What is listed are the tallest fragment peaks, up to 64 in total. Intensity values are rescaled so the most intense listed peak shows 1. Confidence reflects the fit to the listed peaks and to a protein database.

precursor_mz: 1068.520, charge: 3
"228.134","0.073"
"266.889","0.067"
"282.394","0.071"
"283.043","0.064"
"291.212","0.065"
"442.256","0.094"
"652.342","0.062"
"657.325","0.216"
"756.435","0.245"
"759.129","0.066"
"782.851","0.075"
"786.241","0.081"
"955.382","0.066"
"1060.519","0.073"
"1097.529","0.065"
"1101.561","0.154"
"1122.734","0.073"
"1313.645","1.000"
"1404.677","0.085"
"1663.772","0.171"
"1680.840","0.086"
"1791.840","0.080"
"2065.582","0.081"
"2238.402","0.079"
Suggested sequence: NLPASAQEFLTHDGYFVPDSSGNPVGSAVAR (weak)
Annotation: b2+ 228.134, y14++ 657.325, y8+ 756.435, y12+ 1101.561, y14+ 1313.645, y27++ 1404.677, b16+ 1791.840

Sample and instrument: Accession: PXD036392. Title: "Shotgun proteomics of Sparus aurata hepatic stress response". Source organism: Sparus aurata. Peptides were produced with trypsin as the protease. The experiment used Q Exactive as its mass spectrometer.